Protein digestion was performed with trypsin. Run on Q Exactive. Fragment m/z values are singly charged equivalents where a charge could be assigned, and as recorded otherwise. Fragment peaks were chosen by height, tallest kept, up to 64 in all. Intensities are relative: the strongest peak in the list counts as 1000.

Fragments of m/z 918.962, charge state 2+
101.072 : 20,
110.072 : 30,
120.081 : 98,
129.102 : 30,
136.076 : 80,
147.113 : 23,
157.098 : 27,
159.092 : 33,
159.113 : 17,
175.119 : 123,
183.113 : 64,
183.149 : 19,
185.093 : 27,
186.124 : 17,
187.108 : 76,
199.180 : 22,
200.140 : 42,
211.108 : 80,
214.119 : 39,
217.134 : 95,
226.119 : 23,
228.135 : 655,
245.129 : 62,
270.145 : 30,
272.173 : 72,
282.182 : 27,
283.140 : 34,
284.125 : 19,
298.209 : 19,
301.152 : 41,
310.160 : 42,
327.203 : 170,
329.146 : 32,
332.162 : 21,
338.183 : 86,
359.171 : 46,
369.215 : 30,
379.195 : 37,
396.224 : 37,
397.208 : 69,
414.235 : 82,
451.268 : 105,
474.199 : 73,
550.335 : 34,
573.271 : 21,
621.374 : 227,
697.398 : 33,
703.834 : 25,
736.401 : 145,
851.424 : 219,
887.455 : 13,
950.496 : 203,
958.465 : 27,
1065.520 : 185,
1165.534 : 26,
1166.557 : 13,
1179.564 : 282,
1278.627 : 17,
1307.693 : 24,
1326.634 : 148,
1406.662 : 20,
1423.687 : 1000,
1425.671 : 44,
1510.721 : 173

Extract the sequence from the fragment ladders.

The precursor ion (m/z 918.962, charge 2+) has a neutral mass of 1835.909 Da.

y ladder as read from the C-terminus, with water plus a proton (19.018) as the base:
y1 175.119: +156.101 = R
y2 338.183: +163.064 = Y
y3 451.268: +113.085 = L/I
y4 550.335: +99.067 = V
y5 621.374: +71.039 = A
y6 736.401: +115.027 = D
y7 851.424: +115.023 = D
y8 950.496: +99.072 = V
y9 1065.520: +115.024 = D
y10 1179.564: +114.044 = N
y11 1326.634: +147.070 = F
y12 1423.687: +97.053 = P
y13 1510.721: +87.034 = S
Step from the last y ion to MH+: 326.20 = residues not identified by this step

b series from the N-terminal end, starting value H+ (1.007):
b2 228.135: +227.128 = a gap consistent with A + R, or L/I + N, or Q + V
b3 327.203: +99.068 = V
b4 414.235: +87.032 = S

Together the steps give (227.128 Da)VSPFNDVDDAVLYR, with each open stretch written as its mass. Leu and Ile weigh the same, so both are written L.

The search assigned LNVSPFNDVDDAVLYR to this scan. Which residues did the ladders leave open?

227.128 = LN (calculated 227.127)
Total: 1835.905 Da calculated, 1835.909 Da from the precursor.

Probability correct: 99%
What each peak is: 120.081 is F immonium; 136.076 is Y immonium; 157.098 is int SP-CO; 159.113 is int VS-CO; 175.119 is y1; 185.093 is int SP; 186.124 is int NV-CO; 187.108 is int VS; 200.140 is a2; 211.108 is b2-NH3; 214.119 is int NV; 217.134 is int PF-CO; 228.135 is b2; 245.129 is int PF; 283.140 is int NVS-H2O; 301.152 is int NVS; 327.203 is b3; 329.146 is int NDV; 332.162 is int SPF; 338.183 is y2; 359.171 is int PFN; 396.224 is b4-H2O; 397.208 is b4-NH3; 414.235 is b4; 451.268 is y3; 474.199 is int PFND; 550.335 is y4; 573.271 is int PFNDV; 621.374 is y5; 703.834 is y12-NH3^2; 736.401 is y6; 851.424 is y7; 950.496 is y8; 1065.520 is y9; 1179.564 is y10; 1326.634 is y11; 1406.662 is y12-NH3; 1423.687 is y12; 1510.721 is y13